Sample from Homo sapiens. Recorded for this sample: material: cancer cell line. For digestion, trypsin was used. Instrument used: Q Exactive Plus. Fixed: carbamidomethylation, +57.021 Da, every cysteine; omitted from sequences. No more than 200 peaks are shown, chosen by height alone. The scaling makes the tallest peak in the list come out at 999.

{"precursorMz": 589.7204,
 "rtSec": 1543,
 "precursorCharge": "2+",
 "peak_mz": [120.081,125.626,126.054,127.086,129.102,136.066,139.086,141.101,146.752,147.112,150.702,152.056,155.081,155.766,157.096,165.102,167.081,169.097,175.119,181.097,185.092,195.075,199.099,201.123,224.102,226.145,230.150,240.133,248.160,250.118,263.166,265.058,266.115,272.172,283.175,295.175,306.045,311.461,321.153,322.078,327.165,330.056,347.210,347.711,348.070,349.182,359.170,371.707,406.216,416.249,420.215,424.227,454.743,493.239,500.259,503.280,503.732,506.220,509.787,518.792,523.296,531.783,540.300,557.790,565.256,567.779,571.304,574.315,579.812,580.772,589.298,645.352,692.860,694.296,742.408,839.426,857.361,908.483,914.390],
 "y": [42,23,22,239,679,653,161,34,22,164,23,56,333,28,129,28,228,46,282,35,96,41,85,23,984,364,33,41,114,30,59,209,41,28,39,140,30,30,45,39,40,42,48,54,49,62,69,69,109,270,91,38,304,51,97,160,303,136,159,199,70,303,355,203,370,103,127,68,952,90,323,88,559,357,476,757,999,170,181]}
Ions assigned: 175.119 is y(1) +R, 349.182 is y(3) +SS, 565.256 is y(5) +SE, 694.296 is y(6) +E, 857.361 is y(7) +Y, 914.390 is y(8) +G, 506.220 is y(9)++ +P, 265.058 is b(2) +S[Phospho]P, 322.078 is b(3) +G, 167.081 is b(2)-H3PO4, 224.102 is b(3)-H3PO4
Peptide call: S[Phospho]PGYESESSR
ID confidence: secure
Modified residues: phosphorylation on S1
Calculated mass: 1177.4289 Da
Precursor mass error: -2.2 ppm
Matched intensity: 26%
Cleavages seen: 7 of 9
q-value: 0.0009
Residues the ladder does not order: S6-E7